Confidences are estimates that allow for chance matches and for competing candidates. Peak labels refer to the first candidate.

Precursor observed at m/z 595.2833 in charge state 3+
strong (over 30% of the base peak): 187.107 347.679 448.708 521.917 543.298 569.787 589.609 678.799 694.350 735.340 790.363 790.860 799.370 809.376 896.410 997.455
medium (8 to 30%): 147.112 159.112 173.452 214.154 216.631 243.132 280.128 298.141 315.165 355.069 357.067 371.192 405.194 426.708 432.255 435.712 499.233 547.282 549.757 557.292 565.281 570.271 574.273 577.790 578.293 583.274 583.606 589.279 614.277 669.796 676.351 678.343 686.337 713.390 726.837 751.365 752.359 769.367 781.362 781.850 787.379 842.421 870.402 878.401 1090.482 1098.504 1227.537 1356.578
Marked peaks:
147.11 → y1
159.11 → a1
216.63 → y3^2
243.13 → internal-IE
298.14 → b2-NH3
315.17 → b2
347.68 → y5^2
371.19 → internal-QIE
405.19 → y6^2
432.26 → y3
435.71 → b7-H2O^2
448.71 → y7^2
499.23 → y8^2
547.28 → y4
549.76 → y9^2
557.29 → b4
589.28 → precursor-H2O^3
589.61 → precursor-NH3^3
614.28 → y10^2
669.80 → y11-H2O^2
678.80 → y11^2
686.34 → b5
694.35 → y5
735.34 → y12^2
769.37 → b6-H2O
787.38 → b6
790.36 → y13-H2O^2
790.86 → y13-NH3^2
799.37 → y13^2
809.38 → y6
878.40 → y7-H2O
896.41 → y7
997.46 → y8
1090.48 → b9
1098.50 → y9
1227.54 → y10
1356.58 → y11
Call: K[Carboxymethyl]QIEETTSDFDREK
Probability: 75%
Other candidates: something else - 25%
Observed mass: 1782.828 Da

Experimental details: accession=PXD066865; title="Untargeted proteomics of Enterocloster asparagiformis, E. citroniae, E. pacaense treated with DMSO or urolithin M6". Experimental condition: material: cell lysate; treatment: vehicle (DMSO); time: 4 h. The protease here was trypsin. Tandem mass spectra were obtained on Orbitrap Fusion.